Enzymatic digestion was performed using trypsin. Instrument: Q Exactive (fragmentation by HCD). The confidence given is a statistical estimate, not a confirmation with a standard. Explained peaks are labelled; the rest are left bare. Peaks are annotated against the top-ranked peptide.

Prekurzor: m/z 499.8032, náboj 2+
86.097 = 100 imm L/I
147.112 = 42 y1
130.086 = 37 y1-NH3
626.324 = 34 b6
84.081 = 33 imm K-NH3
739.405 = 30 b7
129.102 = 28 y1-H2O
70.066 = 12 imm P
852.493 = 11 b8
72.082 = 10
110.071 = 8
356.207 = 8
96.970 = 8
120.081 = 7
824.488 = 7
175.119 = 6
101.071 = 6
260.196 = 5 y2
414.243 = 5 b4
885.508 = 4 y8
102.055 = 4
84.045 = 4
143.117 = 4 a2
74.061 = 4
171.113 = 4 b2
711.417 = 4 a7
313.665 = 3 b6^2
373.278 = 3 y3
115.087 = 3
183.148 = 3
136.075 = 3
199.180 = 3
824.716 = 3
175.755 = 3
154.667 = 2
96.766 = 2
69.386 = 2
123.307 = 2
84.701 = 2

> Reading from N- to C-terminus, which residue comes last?
That is lysine (K).

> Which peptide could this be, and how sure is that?
LGSRPDLIK [99%]

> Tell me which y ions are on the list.
y1, y2, y3 and y8.

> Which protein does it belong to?
Inactive hydroxysteroid dehydrogenase-like protein 1 (Hsdl1, Q8BTX9), residues 56 to 64.

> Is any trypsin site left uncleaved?
There are none.